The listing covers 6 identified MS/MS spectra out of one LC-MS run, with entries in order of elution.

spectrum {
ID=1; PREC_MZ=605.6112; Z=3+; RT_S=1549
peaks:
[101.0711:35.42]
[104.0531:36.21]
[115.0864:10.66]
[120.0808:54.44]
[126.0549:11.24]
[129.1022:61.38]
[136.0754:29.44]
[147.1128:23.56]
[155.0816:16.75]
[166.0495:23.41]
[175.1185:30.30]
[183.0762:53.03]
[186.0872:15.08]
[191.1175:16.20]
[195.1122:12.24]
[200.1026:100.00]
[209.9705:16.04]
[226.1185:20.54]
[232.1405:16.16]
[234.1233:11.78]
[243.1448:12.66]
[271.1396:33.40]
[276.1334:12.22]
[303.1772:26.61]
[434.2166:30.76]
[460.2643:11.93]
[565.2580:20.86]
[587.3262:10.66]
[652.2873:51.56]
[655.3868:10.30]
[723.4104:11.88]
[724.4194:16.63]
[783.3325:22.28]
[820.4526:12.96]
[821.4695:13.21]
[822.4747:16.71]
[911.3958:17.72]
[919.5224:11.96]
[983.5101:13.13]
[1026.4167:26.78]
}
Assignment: AQAFQNKDQMSMMAGR with an M+1 precursor, confident, 99%
Modifications: none | Bonds covered: 11 of 15
Interpreted peaks:
200.1026,b2
120.0808,imm(F)
183.0762,b2-17
652.2873,y6
104.0531,imm(M)
101.0711,imm(Q)
271.1396,b3
434.2166,y4
175.1185,y1
1026.4167,y9
303.1772,y3
783.3325,y7
565.2580,y5
911.3958,y8
232.1405,y2
243.1448,a3
276.1334,internal FQ

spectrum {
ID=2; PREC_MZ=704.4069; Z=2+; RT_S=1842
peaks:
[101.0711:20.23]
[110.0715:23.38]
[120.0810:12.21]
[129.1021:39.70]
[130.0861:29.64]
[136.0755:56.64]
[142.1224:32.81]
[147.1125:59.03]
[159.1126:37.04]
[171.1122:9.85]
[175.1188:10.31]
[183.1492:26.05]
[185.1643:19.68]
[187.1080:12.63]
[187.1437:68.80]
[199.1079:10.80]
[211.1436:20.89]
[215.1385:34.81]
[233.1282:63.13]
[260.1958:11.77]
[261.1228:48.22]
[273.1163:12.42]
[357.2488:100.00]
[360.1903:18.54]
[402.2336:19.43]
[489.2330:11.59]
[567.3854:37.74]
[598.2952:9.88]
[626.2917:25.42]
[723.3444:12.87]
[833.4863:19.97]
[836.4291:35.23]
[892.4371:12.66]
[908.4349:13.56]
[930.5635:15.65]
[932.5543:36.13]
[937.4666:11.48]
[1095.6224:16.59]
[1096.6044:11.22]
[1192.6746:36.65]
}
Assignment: ITPYVEHPIPIK with an M+1 precursor, confident, 99%
Modifications: none | Bonds covered: 8 of 11
Interpreted peaks:
357.2488,y3
187.1437,a2
233.1282,internal PY-28
147.1125,y1
136.0755,imm(Y)
261.1228,internal PY
129.1021,y1-18
567.3854,y5
1192.6746,y10
932.5543,y8
215.1385,b2
130.0861,y1-17
183.1492,internal PI-28
626.2917,internal PYVEH
110.0715,imm(H)
211.1436,internal PI
833.4863,y7
360.1903,internal PYV
1095.6224,y9
723.3444,internal PYVEHP
260.1958,y2
489.2330,internal PYVE
199.1079,internal TP
171.1122,internal TP-28

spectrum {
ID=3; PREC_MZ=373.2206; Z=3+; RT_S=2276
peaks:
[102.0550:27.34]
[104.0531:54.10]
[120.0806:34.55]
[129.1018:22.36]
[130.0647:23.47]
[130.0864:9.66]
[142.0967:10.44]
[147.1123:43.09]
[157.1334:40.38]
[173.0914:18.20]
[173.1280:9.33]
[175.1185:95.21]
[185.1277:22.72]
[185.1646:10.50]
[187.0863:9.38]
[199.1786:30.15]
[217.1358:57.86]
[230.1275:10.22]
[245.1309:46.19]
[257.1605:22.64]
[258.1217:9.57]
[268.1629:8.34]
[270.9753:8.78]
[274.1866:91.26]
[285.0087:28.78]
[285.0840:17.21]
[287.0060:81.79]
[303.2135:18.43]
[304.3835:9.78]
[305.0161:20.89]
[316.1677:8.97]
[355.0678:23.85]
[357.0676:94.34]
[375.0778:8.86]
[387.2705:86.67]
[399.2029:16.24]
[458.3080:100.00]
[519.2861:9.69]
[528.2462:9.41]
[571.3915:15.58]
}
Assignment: MLATELAIVR with an M+1 precursor, confident, 99%
Modifications: none | Bonds covered: 7 of 9 | From protein: Uncharacterized protein (PCOR1329_LOCUS74519, A0ABN9XD92) | Position in protein: 258-267
Interpreted peaks:
458.3080,y4
175.1185,y1
274.1866,y2
387.2705,y3
217.1358,a2
104.0531,imm(M)
245.1309,b2
157.1334,internal LA-28
102.0550,imm(E)
185.1277,internal LA
257.1605,y2-17
173.0914,internal AT
399.2029,b4-18
571.3915,y5
528.2462,b5-18
316.1677,b3

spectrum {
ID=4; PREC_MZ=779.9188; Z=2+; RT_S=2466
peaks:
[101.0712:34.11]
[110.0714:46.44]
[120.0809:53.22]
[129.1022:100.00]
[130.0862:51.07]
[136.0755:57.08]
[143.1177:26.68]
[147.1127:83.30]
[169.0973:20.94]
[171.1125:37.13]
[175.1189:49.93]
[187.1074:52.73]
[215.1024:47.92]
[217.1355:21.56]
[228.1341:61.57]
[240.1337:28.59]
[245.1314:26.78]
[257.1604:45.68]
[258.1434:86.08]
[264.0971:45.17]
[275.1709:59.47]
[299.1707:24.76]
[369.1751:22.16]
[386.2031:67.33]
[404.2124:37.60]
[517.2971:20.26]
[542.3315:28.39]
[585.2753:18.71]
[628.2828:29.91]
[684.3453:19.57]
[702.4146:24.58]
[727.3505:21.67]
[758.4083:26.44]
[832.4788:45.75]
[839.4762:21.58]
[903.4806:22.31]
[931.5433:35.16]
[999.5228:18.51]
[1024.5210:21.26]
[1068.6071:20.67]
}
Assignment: (carb)-YGLNHVTTLIEQK, fairly confident, 85%
Modifications: carbamylation on the N-terminus | Bonds covered: 8 of 12 | From protein: 60S ribosomal protein L7a (PCOR1329_LOCUS79652, A0ABN9XV50) | Position in protein: 133-145
Interpreted peaks:
129.1022,y1-18
258.1434,y2-17
147.1127,y1
386.2031,y3-18
228.1341,internal LN
275.1709,y2
136.0755,imm(Y)
130.0862,y1-17
110.0714,imm(H)
832.4788,y7
257.1604,y2-18
264.0971,b2
404.2124,y3
171.1125,internal GL
931.5433,y8
101.0712,imm(Q)
628.2828,b5
143.1177,internal GL-28
727.3505,b6
1024.5210,b9-18
1068.6071,y9
517.2971,y4

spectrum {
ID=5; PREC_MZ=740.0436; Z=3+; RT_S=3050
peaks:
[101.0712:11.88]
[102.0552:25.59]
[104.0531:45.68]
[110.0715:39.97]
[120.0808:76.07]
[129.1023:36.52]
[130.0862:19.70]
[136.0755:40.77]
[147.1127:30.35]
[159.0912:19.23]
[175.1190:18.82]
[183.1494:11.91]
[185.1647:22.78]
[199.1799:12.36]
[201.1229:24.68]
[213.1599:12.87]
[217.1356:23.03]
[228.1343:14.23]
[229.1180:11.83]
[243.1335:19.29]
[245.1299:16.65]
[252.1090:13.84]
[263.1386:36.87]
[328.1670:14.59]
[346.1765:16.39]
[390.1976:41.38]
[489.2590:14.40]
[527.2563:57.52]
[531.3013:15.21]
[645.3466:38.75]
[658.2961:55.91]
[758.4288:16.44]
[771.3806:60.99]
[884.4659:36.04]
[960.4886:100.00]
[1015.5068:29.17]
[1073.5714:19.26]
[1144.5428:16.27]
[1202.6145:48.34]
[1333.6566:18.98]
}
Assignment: FRVQNLSDLEMLLMHNEK with an M+1 precursor, confident, 99%
Modifications: none | Bonds covered: 12 of 17
Interpreted peaks:
960.4886,b8
120.0808,imm(F)
771.3806,y6
527.2563,y4
658.2961,y5
1202.6145,b10
104.0531,imm(M)
390.1976,y3
110.0715,imm(H)
645.3466,b5
129.1023,y1-18
884.4659,y7
147.1127,y1
1015.5068,y8
102.0552,imm(E)
201.1229,internal LS
217.1356,internal ML-28
130.0862,y1-17
243.1335,internal LE
1073.5714,b9
1333.6566,b11
245.1299,internal ML
758.4288,b6
1144.5428,y9
531.3013,b4
489.2590,internal MLLM
228.1343,internal VQ
252.1090,internal HN
101.0712,imm(Q)
229.1180,internal DL

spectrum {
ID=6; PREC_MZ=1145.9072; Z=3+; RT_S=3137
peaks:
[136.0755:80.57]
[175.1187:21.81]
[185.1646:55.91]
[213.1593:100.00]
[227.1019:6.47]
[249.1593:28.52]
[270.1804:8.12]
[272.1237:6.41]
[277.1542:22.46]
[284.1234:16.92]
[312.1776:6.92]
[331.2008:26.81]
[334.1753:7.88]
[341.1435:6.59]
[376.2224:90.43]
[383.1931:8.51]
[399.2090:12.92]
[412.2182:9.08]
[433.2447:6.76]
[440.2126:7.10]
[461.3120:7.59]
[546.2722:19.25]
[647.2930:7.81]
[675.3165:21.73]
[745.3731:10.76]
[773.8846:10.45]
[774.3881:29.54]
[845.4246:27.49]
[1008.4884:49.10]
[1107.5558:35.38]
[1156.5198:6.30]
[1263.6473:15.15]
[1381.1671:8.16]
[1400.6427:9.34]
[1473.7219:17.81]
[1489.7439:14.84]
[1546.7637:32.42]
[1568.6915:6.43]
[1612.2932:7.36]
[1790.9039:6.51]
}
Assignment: VLYLGGASGTTVSHVSDMIGPEGVVYAVEFSHR with an M+1 precursor, confident, 99%
Modifications: none | Bonds covered: 15 of 32
Interpreted peaks:
213.1593,b2
376.2224,b3
136.0755,imm(Y)
185.1646,a2
1008.4884,y8
1107.5558,y9
1546.7637,y14
774.3881,y6
249.1593,internal LY-28
845.4246,y7
277.1542,internal LY
175.1187,y1
675.3165,y5
546.2722,y4
284.1234,internal GPE
1263.6473,y11
1489.7439,y13
399.2090,y3
745.3731,y13^2+
773.8846,y14^2+
383.1931,internal PEGV
1381.1671,y26^2+
334.1753,internal YLG
312.1776,y2
433.2447,internal VVYA
341.1435,internal GPEG
227.1019,internal PE

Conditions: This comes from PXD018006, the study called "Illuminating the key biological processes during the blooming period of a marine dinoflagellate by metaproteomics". Sampled organism(s): Prorocentrum donghaiense. Conditions of this sample: material: cells (field phytoplankton); setting: coastal sea, dinoflagellate bloom area; extract: tryptic peptides, high-pH reversed-phase fraction. The sample was digested using trypsin. Acquisition details: instrument Q Exactive HF, fragmentation HCD.